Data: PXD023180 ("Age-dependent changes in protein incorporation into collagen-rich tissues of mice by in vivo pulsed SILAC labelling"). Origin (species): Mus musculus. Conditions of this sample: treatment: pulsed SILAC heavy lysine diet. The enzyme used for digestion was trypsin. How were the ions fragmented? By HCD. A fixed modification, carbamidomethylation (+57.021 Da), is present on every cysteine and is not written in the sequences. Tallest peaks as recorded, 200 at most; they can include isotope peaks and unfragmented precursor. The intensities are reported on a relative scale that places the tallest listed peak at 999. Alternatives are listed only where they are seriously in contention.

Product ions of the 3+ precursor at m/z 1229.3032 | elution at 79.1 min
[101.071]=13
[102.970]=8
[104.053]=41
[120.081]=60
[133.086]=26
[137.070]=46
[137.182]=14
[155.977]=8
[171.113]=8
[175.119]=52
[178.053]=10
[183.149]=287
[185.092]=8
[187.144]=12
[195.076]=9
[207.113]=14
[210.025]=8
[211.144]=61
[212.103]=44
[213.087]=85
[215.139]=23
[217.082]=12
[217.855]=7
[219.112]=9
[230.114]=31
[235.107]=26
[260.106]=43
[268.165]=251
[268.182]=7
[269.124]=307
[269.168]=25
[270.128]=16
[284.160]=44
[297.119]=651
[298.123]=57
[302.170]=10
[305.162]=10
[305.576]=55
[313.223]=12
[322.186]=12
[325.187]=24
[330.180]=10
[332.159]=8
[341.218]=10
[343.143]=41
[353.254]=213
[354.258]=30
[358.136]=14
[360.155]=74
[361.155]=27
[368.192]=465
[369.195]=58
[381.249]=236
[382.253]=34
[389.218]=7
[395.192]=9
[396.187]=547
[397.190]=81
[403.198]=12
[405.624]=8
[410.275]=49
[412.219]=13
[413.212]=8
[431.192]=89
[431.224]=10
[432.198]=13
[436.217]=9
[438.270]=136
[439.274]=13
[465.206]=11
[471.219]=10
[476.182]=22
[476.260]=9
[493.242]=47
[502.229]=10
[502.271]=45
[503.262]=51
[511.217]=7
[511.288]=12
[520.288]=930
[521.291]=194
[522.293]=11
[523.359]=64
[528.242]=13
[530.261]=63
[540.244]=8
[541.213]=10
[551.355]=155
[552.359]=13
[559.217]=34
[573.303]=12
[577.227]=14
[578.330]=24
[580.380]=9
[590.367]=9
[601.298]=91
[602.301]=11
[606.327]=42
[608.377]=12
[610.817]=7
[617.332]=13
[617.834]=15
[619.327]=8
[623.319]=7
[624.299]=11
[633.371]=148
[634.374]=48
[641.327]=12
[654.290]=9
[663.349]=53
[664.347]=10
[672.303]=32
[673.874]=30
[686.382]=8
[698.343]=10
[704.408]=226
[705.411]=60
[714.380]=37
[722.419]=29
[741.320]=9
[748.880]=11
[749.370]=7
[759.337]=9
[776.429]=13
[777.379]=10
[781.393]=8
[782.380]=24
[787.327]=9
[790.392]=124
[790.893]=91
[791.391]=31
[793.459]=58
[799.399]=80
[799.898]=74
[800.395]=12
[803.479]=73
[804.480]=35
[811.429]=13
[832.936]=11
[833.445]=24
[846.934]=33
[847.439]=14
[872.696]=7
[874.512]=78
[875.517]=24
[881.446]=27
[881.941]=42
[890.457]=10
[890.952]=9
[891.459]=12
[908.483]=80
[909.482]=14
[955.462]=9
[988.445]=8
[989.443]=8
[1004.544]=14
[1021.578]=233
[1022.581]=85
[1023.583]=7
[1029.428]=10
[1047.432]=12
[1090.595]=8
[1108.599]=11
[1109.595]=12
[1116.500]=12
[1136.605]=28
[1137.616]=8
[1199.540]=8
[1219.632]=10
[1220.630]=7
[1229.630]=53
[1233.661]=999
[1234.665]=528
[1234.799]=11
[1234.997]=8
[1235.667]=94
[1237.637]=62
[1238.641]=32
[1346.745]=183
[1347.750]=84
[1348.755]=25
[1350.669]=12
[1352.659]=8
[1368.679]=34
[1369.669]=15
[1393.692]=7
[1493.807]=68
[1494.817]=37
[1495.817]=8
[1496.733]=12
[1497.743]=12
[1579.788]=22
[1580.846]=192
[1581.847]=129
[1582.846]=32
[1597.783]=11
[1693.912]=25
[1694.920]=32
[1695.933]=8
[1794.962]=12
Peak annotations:
m/z 101.071: immonium Q
m/z 104.053: immonium M
m/z 120.081: immonium F
m/z 171.113: internal AV
m/z 175.119: y1
m/z 183.149: internal PI-28
m/z 185.092: internal PD-28
m/z 187.144: internal TI-28
m/z 207.113: internal SF-28
m/z 211.144: internal PI
m/z 212.103: internal QT-18
m/z 213.087: internal PD
m/z 215.139: internal TI
m/z 217.082: internal SE
m/z 219.112: internal FA
m/z 230.114: internal QT
m/z 235.107: internal SF
m/z 260.106: internal MQ
m/z 268.165: internal AVP
m/z 269.124: a4
m/z 269.168: internal AVP isotope
m/z 270.128: a4 isotope
m/z 284.160: internal TIS-18
m/z 297.119: b4
m/z 298.123: b4 isotope
m/z 302.170: internal TIS
m/z 305.162: y2-17
m/z 322.186: y2
m/z 325.187: internal GAVP
m/z 341.218: internal IGIG
m/z 343.143: internal MQT-18
m/z 358.136: internal GNAD
m/z 360.155: internal PDF
m/z 361.155: internal MQT
m/z 368.192: a5
m/z 369.195: a5 isotope
m/z 381.249: internal AVPI
m/z 382.253: internal AVPI isotope
m/z 389.218: internal FAVA
m/z 396.187: b5
m/z 397.190: b5 isotope
m/z 431.192: internal PDFA
m/z 432.198: internal PDFA isotope
m/z 438.270: internal PIGIG
m/z 439.274: internal PIGIG isotope
m/z 476.182: internal SEMQ
m/z 493.242: b6
m/z 502.271: y4-18
m/z 503.262: y4-17
m/z 511.288: y9(2+)
m/z 520.288: y4
m/z 521.291: y4 isotope
m/z 522.293: y4 2nd isotope
m/z 530.261: internal PDFAV
m/z 551.355: internal PIGIGI
m/z 552.359: internal PIGIGI isotope
m/z 578.330: a7
m/z 601.298: internal PDFAVA
m/z 602.301: internal PDFAVA isotope
m/z 606.327: b7
m/z 617.332: y11(2+)
m/z 617.834: y11(2+) isotope
m/z 633.371: y5
m/z 634.374: y5 isotope
m/z 663.349: b8
m/z 664.347: b8 isotope
m/z 673.874: y12(2+)
m/z 704.408: y6
m/z 705.411: y6 isotope
m/z 776.429: b9
m/z 803.479: y7
m/z 804.480: y7 isotope
m/z 833.445: b10
m/z 874.512: y8
m/z 875.517: y8 isotope
m/z 1004.544: y9-17
m/z 1021.578: y9
m/z 1022.581: y9 isotope
m/z 1023.583: y9 2nd isotope
m/z 1136.605: y10
m/z 1137.616: y10 isotope
m/z 1233.661: y11
m/z 1234.665: y11 isotope
m/z 1235.667: y11 2nd isotope
m/z 1346.745: y12
m/z 1347.750: y12 isotope
m/z 1348.755: y12 2nd isotope
m/z 1493.807: y13
m/z 1494.817: y13 isotope
m/z 1495.817: y13 2nd isotope
m/z 1580.846: y14
m/z 1581.847: y14 isotope
m/z 1582.846: y14 2nd isotope
m/z 1693.912: y15
m/z 1694.920: y15 isotope
m/z 1695.933: y15 2nd isotope
m/z 1794.962: y16
Possible peptides: {"[Gln->pyro-Glu]-QGGAVPIGIGIGNADISEMQTISFIPDFAVAIPTFR": "confident, 99%"}
PTMs: cyclisation to pyroglutamate on the N-terminus; Chemical formula: C168H261N41O50S; Monoisotopic mass: 3684.8862 Da; Explained intensity: 81%; Cleavages seen: 22 of 35; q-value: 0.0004; Organism: Mus musculus; Measured neutral mass: 3684.888 Da